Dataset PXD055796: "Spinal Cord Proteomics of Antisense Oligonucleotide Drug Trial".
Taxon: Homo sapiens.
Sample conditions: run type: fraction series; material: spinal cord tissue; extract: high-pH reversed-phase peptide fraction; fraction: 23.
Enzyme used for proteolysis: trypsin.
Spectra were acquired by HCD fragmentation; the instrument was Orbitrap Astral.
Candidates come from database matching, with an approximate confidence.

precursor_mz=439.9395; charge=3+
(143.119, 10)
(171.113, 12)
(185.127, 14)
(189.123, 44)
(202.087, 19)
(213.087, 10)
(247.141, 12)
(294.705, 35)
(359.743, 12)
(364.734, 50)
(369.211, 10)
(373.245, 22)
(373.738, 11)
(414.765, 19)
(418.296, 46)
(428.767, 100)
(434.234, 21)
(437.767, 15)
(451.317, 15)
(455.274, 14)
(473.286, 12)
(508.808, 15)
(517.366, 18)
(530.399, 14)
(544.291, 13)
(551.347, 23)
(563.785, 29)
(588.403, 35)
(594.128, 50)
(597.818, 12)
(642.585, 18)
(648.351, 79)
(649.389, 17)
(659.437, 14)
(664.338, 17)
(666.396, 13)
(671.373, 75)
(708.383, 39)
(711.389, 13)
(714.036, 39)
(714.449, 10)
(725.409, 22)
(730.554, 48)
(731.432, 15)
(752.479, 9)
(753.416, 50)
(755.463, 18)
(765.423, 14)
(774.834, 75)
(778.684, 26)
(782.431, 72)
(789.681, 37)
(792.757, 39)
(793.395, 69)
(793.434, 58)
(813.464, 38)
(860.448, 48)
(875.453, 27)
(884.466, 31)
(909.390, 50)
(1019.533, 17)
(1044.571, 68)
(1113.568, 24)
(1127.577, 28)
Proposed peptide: (tmtpro)-LVAASQAALGL (prob. 0.90)
Calculated monoisotopic mass: 1316.7988 Da
Bonds covered: 6 of 10
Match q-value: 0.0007
Source protein: Albumin (ALB, P02768)
Precursor neutral mass: 1316.797 Da
Stretches of unproven order: S5-A7, A8-L9, G10-L11
Labelled peaks: 418.296 [b1], 189.123 [y2], 588.403 [b3], 373.245 [y4], 517.366 [b2], 659.437 [b4], 171.113 [y2-H2O]